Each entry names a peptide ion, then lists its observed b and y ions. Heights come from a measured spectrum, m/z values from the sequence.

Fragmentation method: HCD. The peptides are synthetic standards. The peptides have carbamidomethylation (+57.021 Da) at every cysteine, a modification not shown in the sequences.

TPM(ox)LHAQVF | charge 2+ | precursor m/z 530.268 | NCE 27
166.0863; 360 <y1> / 199.1077; 70 <b2> / 265.1547; 300 <y2> / 334.1653; 30 <b6²⁺> /
393.2133; 20 <y3> / 398.1945; 999 <b7²⁺> / 431.2180; 10 <y7²⁺> / 447.7287; 569 <b8²⁺> /
459.2272; 30 <b4> / 464.2504; 10 <y4> / 479.7444; 270 <y8²⁺> / 596.2861; 80 <b5> /
601.3093; 30 <y5> / 667.3232; 130 <b6> / 714.3933; 40 <y6> / 795.3818; 549 <b7> /
861.4287; 90 <y7> / 894.4502; 250 <b8> / 958.4815; 40 <y8>

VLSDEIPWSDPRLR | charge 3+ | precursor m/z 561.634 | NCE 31
175.1190; 50 <y1> / 213.1598; 170 <b2> / 271.1821; 190 <y4²⁺> / 300.1918; 10 <b3> /
465.2512; 10 <y7²⁺> / 513.7776; 340 <y8²⁺> / 541.3569; 380 <y4> / 544.2613; 20 <b5> /
570.3196; 110 <y9²⁺> / 634.8409; 150 <y10²⁺> / 692.3544; 120 <y11²⁺> / 735.8704; 999 <y12²⁺> /
792.4125; 130 <y13²⁺> / 1026.5480; 70 <y8>

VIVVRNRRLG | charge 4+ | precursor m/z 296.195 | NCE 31
189.1234; 42 <y2> / 213.1598; 83 <b2> / 290.8509; 62 <y7³⁺> / 308.1879; 62 <y5²⁺> /
323.8737; 541 <y8³⁺> / 345.2245; 83 <y3> / 361.5684; 999 <y9³⁺> / 386.2385; 42 <y6²⁺> /
435.7727; 270 <y7²⁺> / 485.3069; 624 <y8²⁺>

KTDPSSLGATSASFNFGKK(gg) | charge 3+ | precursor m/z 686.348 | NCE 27
131.0815; 30 <y1²⁺> / 173.0921; 20 <b3²⁺> / 230.1499; 30 <b2> / 261.1557; 240 <y1> /
345.1768; 230 <b3> / 354.1954; 40 <y5²⁺> / 365.1925; 30 <b7²⁺> / 389.2507; 160 <y2> /
393.7032; 140 <b8²⁺> / 427.7296; 90 <y6²⁺> / 429.2218; 180 <b9²⁺> / 442.2296; 30 <b4> /
446.2722; 559 <y3> / 471.2456; 130 <y7²⁺> / 479.7456; 220 <b10²⁺> / 506.7642; 60 <y8²⁺> /
523.2617; 70 <b11²⁺> / 529.2617; 40 <b5> / 550.2802; 160 <y9²⁺> / 558.7802; 80 <b12²⁺> /
593.3406; 609 <y4> / 600.8040; 90 <y10²⁺> / 602.2962; 170 <b13²⁺> / 616.2937; 150 <b6> /
675.8304; 30 <b14²⁺> / 707.3835; 949 <y5> / 729.3777; 230 <b7> / 732.8519; 60 <b15²⁺> /
786.3992; 400 <b8> / 806.3861; 80 <b16²⁺> / 854.4519; 669 <y6> / 856.9338; 140 <y16²⁺> /
857.4363; 679 <b9> / 898.9443; 40 <b18²⁺> / 914.4472; 60 <y17²⁺> / 941.4839; 999 <y7> /
958.4840; 270 <b10> / 964.9711; 40 <y18²⁺> / 1012.5211; 340 <y8> / 1045.5160; 190 <b11> /
1099.5531; 310 <y9> / 1116.5531; 210 <b12> / 1200.6007; 100 <y10> / 1203.5852; 220 <b13> /
1328.6593; 40 <y12> / 1350.6536; 40 <b14> / 1464.6965; 50 <b15>

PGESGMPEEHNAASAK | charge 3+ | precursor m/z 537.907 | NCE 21
147.1128; 100 <y1> / 155.0815; 210 <b2> / 284.1241; 250 <b3> / 349.6826; 180 <y7²⁺> /
371.1561; 60 <b4> / 414.2039; 250 <y8²⁺> / 447.2562; 60 <y5> / 526.2111; 220 <b10²⁺> /
527.2516; 679 <y10²⁺> / 559.2181; 250 <b6> / 561.2991; 190 <y6> / 583.2325; 110 <b11²⁺> /
592.7719; 50 <y11²⁺> / 618.7511; 50 <b12²⁺> / 621.2826; 280 <y12²⁺> / 654.2697; 40 <b13²⁺> /
664.7986; 539 <y13²⁺> / 698.3580; 130 <y7> / 729.3199; 619 <y14²⁺> / 733.3043; 70 <b15²⁺> /
757.8306; 999 <y15²⁺> / 785.3134; 140 <b8> / 827.4006; 60 <y8> / 914.3560; 40 <b9> /
1053.4960; 60 <y10>

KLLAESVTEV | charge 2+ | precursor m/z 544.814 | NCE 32
118.0863; 999 <y1> / 242.1863; 38 <b2> / 247.1288; 126 <y2> / 321.6947; 25 <b6²⁺> /
348.1765; 89 <y3> / 355.2704; 126 <b3> / 421.7527; 89 <b8²⁺> / 426.3075; 89 <b4> /
486.2740; 101 <b9²⁺> / 555.3501; 215 <b5> / 642.3821; 354 <b6> / 741.4505; 405 <b7> /
842.4982; 164 <b8> / 971.5408; 152 <b9>

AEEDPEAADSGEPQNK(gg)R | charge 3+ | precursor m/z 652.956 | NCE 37
175.1190; 80 <y1> / 201.0870; 390 <b2> / 330.1296; 30 <b3> / 378.7092; 250 <y5²⁺> /
417.2568; 40 <y2> / 445.1565; 40 <b4> / 531.2997; 150 <y3> / 542.2093; 40 <b5> /
659.3583; 130 <y4> / 671.2519; 30 <b6> / 742.2890; 40 <b7> / 756.4111; 999 <y5> /
756.8555; 60 <y13²⁺> / 813.3261; 10 <b8> / 885.4537; 50 <y6> / 942.4752; 160 <y7> /
1029.5072; 250 <y8> / 1144.5342; 190 <y9> / 1215.5713; 150 <y10> / 1286.6084; 140 <y11> /
1415.6510; 30 <y12>

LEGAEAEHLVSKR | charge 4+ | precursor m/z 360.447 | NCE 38
175.1190; 779 <y1> / 195.6266; 10 <y3²⁺> / 243.1339; 140 <b2> / 300.1554; 120 <b3> /
301.7029; 20 <y5²⁺> / 303.2139; 110 <y2> / 370.2323; 579 <y6²⁺> / 371.1925; 10 <b4> /
390.2459; 629 <y3> / 434.7536; 50 <y7²⁺> / 470.2722; 100 <y8²⁺> / 489.3144; 999 <y4> /
534.7935; 40 <y9²⁺> / 602.3984; 869 <y5> / 739.4573; 210 <y6> / 868.4999; 50 <y7> /
939.5370; 30 <y8>

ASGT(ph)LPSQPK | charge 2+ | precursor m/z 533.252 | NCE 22
147.1128; 30 <y1> / 159.0764; 130 <b2> / 244.1656; 280 <y2> / 397.1119; 50 <b4> /
459.2562; 50 <y4> / 497.7339; 210 <y9²⁺> / 510.1960; 110 <b5> / 556.3090; 999 <y5> /
669.3930; 180 <y6> / 850.4070; 40 <y7> / 907.4285; 190 <y8>

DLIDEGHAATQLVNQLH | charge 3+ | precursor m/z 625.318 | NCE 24
156.0768; 220 <y1> / 229.1183; 589 <b2> / 269.1608; 80 <y2> / 305.6690; 60 <y5²⁺> /
342.2024; 150 <b3> / 362.2110; 30 <y6²⁺> / 397.2194; 50 <y3> / 426.2403; 30 <y7²⁺> /
457.2293; 30 <b4> / 461.7169; 20 <b9²⁺> / 476.7642; 30 <y8²⁺> / 511.2623; 360 <y4> /
576.2700; 90 <b11²⁺> / 610.3307; 390 <y5> / 616.3307; 80 <y11²⁺> / 632.8120; 90 <b12²⁺> /
644.8415; 70 <y12²⁺> / 709.3628; 120 <y13²⁺> / 723.4148; 240 <y6> / 766.8762; 889 <y14²⁺> /
823.4183; 999 <y15²⁺> / 851.4734; 30 <y7> / 922.4265; 50 <b9> / 952.5211; 40 <y8> /
1094.5953; 20 <y10> / 1151.5327; 110 <b11> / 1264.6168; 40 <b12>

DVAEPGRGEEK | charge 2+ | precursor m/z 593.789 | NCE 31
147.1128; 70 <y1> / 215.1026; 529 <b2> / 276.1554; 110 <y2> / 286.1397; 400 <b3> /
386.7010; 310 <y7²⁺> / 415.1823; 80 <b4> / 451.2223; 90 <y8²⁺> / 462.2195; 20 <y4> /
486.7409; 390 <y9²⁺> / 536.2751; 170 <y10²⁺> / 675.3420; 30 <y6> / 725.3577; 10 <b7> /
772.3948; 999 <y7> / 901.4374; 160 <y8> / 911.4218; 110 <b9> / 972.4745; 360 <y9> /
1040.4644; 60 <b10>

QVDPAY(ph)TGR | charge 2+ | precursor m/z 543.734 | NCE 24
175.1190; 20 <y1> / 228.1343; 150 <b2> / 232.1404; 30 <y2> / 333.1881; 170 <y3> /
343.1612; 100 <b3> / 372.6574; 999 <y6²⁺> / 430.1709; 330 <y7²⁺> / 576.2178; 140 <y4> /
647.2549; 80 <y5> / 744.3076; 609 <y6> / 859.3346; 420 <y7> / 958.4030; 20 <y8>

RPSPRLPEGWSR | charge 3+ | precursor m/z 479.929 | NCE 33
175.1190; 290 <y1> / 254.1611; 90 <b2> / 262.1510; 30 <y2> / 297.6772; 250 <b5²⁺> /
341.1932; 50 <b3> / 354.2192; 50 <b6²⁺> / 366.1772; 170 <y6²⁺> / 422.7192; 20 <y7²⁺> /
438.2459; 20 <b4> / 448.2303; 30 <y3> / 467.2669; 110 <b8²⁺> / 495.7776; 100 <b9²⁺> /
505.2518; 290 <y4> / 549.2961; 100 <y9²⁺> / 588.8173; 120 <b10²⁺> / 592.8122; 100 <y10²⁺> /
632.3333; 220 <b11²⁺> / 634.2944; 110 <y5> / 641.3386; 999 <y11²⁺> / 731.3471; 390 <y6> /
844.4312; 110 <y7>

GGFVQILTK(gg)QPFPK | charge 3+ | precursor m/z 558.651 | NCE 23
115.0502; 80 <b2> / 147.1128; 30 <y1> / 244.1656; 250 <y2> / 262.1186; 370 <b3> /
361.1870; 170 <b4> / 429.7452; 170 <y6²⁺> / 480.2691; 529 <y7²⁺> / 488.2867; 500 <y4> /
529.8033; 30 <b9²⁺> / 536.8111; 330 <y8²⁺> / 593.3531; 240 <y9²⁺> / 602.3297; 170 <b6> /
616.3453; 110 <y5> / 657.3824; 719 <y10²⁺> / 706.9166; 999 <y11²⁺> / 715.4138; 160 <b7> /
715.8932; 70 <b12²⁺> / 780.4509; 290 <y12²⁺> / 816.4614; 50 <b8> / 858.4832; 90 <y6> /
959.5309; 150 <y7> / 1058.5994; 50 <b9> / 1072.6150; 90 <y8> / 1185.6990; 40 <y9> /
1186.6578; 40 <b10>